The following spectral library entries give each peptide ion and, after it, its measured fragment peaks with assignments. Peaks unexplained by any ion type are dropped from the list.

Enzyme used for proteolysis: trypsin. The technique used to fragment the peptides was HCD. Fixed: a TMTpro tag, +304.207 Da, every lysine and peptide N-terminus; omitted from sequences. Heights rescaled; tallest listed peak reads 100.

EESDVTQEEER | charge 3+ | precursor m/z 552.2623
mass:101.071 y:3 label:imm(Q)
mass:102.055 y:8 label:imm(E)
mass:158.092 y:2 label:y1-NH3
mass:175.118 y:12 label:y1
mass:203.066 y:3 label:internal SD
mass:230.113 y:5 label:internal TQ
mass:304.161 y:13 label:y2
mass:305.213 y:9 label:tag ion
mass:336.650 y:6 label:y5-H2O 2+
mass:387.666 y:2 label:y6-NH3 2+
mass:396.179 y:3 label:y6 2+
mass:433.203 y:12 label:y3
mass:434.256 y:17 label:b1
mass:544.235 y:5 label:y4-H2O
mass:546.259 y:3 label:precursor-H2O 3+
mass:562.245 y:31 label:y4
mass:563.298 y:15 label:b2
mass:632.319 y:4 label:b3-H2O
mass:650.330 y:9 label:b3
mass:672.293 y:7 label:y5-H2O
mass:673.277 y:10 label:y5-NH3
mass:690.303 y:28 label:y5
mass:747.345 y:5 label:b4-H2O
mass:765.356 y:100 label:b4
mass:773.340 y:3 label:y6-H2O
mass:791.350 y:51 label:y6
mass:836.429 y:2 label:a5
mass:864.424 y:19 label:b5
mass:890.419 y:5 label:y7
mass:947.463 y:3 label:b6-H2O
mass:965.471 y:3 label:b6
mass:1005.447 y:2 label:y8
Assignment confidence: 99%